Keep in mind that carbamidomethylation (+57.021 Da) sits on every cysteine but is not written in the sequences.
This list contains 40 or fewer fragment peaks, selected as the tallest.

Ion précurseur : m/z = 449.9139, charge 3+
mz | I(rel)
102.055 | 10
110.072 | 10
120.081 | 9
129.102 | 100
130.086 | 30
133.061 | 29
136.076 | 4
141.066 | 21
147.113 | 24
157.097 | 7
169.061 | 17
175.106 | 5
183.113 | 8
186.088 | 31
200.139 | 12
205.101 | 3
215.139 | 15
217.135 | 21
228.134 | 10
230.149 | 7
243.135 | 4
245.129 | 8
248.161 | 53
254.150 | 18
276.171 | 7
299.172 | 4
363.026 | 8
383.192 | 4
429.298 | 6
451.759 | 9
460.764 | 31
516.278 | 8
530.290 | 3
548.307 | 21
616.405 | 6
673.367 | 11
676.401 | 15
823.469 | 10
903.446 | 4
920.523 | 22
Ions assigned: 147.113 (y1) | 248.161 (y2) | 548.307 (y5) | 676.401 (y6) | 823.469 (y7) | 920.523 (y8) | 460.764 (y8^2+) | 186.088 (b2) | 299.172 (b3) | 129.102 (y1-H2O) | 130.086 (y1-NH3) | 230.149 (y2-H2O) | 530.290 (y5-H2O) | 451.759 (y8-H2O^2+) | 516.278 (y9-H2O^2+) | 169.061 (b2-NH3) | 200.139 (int NL-CO) | 215.139 (int LE-CO) | 217.135 (int PF-CO) | 228.134 (int NL) | 243.135 (int LE) | 245.129 (int PF) | 276.171 (int FK) | 673.367 (int PFKGKD) | 102.055 (imm. E) | 120.081 (imm. F)
Sequences that fit:
1) ANLEPFKGKDTK (99%)
Calculated mass: 1346.7194 Da
Explained intensity: 79%
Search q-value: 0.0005
Measured neutral mass: 1346.720 Da
Residues whose order the peaks leave open: A1-N2, G8-D10

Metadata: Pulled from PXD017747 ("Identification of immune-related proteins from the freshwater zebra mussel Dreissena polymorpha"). The analysed material came from Dreissena polymorpha. Protein cleavage by trypsin. Mass spectrometer used: Q Exactive HF.